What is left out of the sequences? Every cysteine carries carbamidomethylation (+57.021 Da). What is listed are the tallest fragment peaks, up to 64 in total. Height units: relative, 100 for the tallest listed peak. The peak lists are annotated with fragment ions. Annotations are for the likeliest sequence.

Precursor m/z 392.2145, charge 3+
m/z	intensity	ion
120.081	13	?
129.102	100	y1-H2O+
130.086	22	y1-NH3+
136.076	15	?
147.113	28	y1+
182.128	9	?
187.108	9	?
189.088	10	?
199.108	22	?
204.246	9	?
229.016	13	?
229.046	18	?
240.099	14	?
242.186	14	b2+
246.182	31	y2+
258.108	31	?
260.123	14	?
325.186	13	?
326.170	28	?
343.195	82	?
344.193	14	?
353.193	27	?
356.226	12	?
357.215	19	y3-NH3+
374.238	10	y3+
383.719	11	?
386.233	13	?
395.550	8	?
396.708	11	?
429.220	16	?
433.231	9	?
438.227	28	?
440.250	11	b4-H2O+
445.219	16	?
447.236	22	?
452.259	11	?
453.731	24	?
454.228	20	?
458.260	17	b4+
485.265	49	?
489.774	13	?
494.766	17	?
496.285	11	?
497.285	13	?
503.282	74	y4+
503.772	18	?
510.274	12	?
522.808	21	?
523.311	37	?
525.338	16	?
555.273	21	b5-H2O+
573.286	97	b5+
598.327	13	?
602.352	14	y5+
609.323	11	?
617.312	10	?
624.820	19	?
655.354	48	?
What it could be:
1) KLSEDVEQVK: 99%
Calculated mass: 1173.6241 Da; Error: -2.1 ppm; Intensity explained: 35%; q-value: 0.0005; Protein match: Syntaxin-1B (STX1B, P61266); Location: 45-54; Protein's organism: Homo sapiens; Order taken from the database: K1-L2, S3-E4

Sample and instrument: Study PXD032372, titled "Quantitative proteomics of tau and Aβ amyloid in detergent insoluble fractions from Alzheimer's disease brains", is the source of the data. The analysed material came from Homo sapiens. Conditions of this sample: material: frontal cortex; clinical group: Alzheimer's disease. The peptides result from digestion with Lys-N. Data were collected with HCD fragmentation on Orbitrap Eclipse.